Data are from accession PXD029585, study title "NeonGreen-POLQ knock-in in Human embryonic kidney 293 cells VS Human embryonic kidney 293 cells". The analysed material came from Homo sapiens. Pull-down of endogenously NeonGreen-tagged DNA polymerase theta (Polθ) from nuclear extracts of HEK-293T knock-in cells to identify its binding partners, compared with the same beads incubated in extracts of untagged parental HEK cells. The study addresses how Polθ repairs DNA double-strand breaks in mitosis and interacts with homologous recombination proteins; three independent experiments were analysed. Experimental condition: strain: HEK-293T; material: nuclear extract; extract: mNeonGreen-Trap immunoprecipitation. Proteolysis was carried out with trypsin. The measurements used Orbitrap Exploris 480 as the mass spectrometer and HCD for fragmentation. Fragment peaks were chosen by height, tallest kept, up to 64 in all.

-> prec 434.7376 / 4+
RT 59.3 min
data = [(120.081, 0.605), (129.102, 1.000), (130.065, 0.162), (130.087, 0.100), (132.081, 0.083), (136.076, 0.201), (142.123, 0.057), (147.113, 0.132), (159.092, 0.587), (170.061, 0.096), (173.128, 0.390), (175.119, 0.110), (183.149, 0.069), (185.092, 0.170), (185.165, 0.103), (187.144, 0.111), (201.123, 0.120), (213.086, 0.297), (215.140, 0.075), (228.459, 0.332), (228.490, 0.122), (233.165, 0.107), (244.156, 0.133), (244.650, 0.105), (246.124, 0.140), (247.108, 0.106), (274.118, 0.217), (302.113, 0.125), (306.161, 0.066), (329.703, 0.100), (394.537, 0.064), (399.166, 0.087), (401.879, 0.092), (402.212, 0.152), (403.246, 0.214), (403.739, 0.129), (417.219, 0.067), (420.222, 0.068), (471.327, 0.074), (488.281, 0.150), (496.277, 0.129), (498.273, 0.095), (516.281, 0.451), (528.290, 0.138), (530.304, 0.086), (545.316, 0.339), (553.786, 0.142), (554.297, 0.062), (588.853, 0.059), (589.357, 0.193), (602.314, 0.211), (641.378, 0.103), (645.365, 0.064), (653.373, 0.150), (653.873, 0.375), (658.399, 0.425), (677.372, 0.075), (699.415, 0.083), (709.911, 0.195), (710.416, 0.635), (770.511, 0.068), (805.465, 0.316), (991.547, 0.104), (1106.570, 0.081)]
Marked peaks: immonium F = 120.081; y1-18 = 129.102; y1-17 = 130.087; immonium Y = 136.076; y1 = 147.113; immonium W = 159.092; int PD-28 = 185.092; int PD = 213.086; b2-18 = 274.118; int DW = 302.113; y5(2+) = 329.703; int PDW = 399.166; y9(3+) = 401.879; b3-18 = 402.212; b3 = 420.222; y7(2+) = 496.277; b4-17 = 516.281; y4-17 = 528.290; y4 = 545.316; y8(2+) = 553.786; y9(2+) = 602.314; y5-17 = 641.378; y5 = 658.399; y6 = 805.465; y7 = 991.547; y8 = 1106.570
Top hit: QYKIPDWFLNRQK [99%]
Formula: C82H122N22O20
Calculated monoisotopic mass: 1734.9206 Da
Precursor mass error: +0.4 ppm
Intensity explained: 54%
Bonds covered: 8 of 12
Stretches of unproven order: Q1-K3, N10-Q12